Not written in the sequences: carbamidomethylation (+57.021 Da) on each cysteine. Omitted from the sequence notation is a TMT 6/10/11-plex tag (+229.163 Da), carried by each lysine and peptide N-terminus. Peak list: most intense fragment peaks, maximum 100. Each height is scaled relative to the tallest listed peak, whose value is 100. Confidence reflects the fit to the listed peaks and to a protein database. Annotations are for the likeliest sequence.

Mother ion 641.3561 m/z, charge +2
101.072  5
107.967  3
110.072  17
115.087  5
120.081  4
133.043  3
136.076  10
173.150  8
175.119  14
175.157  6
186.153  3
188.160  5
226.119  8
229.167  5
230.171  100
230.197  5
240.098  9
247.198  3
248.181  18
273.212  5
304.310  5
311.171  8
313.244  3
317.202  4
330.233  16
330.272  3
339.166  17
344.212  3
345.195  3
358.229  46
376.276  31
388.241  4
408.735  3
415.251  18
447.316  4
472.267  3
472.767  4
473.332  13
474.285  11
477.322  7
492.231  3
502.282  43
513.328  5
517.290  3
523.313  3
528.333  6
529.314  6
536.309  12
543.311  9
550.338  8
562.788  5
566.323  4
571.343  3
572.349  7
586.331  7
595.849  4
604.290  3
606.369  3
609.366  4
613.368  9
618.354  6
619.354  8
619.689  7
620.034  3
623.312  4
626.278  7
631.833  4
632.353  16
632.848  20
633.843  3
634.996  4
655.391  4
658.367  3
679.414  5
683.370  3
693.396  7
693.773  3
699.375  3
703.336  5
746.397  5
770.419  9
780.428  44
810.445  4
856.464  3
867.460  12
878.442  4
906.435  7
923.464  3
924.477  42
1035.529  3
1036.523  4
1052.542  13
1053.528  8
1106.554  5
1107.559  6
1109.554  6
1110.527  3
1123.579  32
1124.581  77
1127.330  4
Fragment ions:
* 101.07 = imm. Q
* 120.08 = imm. F
* 133.04 = imm. C(cam)
* 230.17 = intact tag
* 330.23 = a1
* 358.23 = b1
* 376.28 = y1
* 415.25 = b2
* 474.29 = a3
* 502.28 = b3
* 536.31 = y2
* 632.35 = parent-18^2
* 632.85 = parent-17^2
* 683.37 = y3
* 746.40 = b5
* 780.43 = y4
* 867.46 = y5
* 878.44 = a6
* 906.44 = b6
* 924.48 = y6
Peptide: QGSPFCK (99%)
Mods: only the fixed ones; Molecular formula: C51[13C]8H94N12[15N]2O15S; Matched intensity: 44%; Bonds covered: 6 of 6; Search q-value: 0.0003; Neutral mass: 1280.698 Da; Stretches of unproven order: none

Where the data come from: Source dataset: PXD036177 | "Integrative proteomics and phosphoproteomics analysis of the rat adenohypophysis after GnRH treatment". The sample material stems from Rattus norvegicus. Sample conditions: material: adenohypophysis; multiplexed conditions: negative control and GnRH (gonadorelin) treated. The digestion used trypsin. Fragmentation by HCD; spectra measured on Q Exactive HF.